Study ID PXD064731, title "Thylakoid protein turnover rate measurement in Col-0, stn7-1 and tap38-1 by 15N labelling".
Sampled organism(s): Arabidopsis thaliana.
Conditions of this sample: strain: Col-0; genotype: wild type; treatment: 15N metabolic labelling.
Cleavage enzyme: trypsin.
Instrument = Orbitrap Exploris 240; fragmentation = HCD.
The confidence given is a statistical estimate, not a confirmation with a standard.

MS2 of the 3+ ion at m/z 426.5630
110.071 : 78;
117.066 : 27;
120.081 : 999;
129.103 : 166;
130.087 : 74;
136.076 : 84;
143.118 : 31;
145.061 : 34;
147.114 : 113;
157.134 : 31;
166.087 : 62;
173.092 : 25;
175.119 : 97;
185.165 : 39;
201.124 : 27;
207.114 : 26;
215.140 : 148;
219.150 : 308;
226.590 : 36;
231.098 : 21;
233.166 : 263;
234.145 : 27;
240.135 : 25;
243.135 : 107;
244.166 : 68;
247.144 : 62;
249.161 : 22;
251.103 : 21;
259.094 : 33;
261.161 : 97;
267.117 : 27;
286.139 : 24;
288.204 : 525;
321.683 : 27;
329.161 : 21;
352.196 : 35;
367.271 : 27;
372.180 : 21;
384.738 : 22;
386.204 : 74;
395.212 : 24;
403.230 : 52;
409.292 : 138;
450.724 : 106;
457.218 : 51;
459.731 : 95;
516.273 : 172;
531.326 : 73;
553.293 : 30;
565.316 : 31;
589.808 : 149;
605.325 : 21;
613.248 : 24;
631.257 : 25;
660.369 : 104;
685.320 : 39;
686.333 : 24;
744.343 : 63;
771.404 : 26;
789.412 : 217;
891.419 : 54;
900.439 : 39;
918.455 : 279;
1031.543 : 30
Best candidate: VFLEEEKDLR, secure
Formula: C57H92N14O19
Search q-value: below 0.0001
Measured neutral mass: 1276.667 Da
Order not shown by the fragments: none
Fragment matches: {"F immonium": 120.08, "y1": 175.12, "internal LE-CO": 215.14, "a2": 219.15, "internal EE-CO": 231.10, "internal FL-CO": 233.17, "internal LE": 243.14, "b2": 247.14, "internal EE": 259.09, "internal FL": 261.16, "y2": 288.20, "y5-H2O^2+": 321.68, "internal LEE": 372.18, "y3-NH3": 386.20, "y6^2+": 395.21, "y3": 403.23, "y7-H2O^2+": 450.72, "y7^2+": 459.73, "y8^2+": 516.27, "y4": 531.33, "y9^2+": 589.81, "y5": 660.37, "y6-H2O": 771.40, "y6": 789.41, "y7-H2O": 900.44, "y7": 918.46, "y8": 1031.54}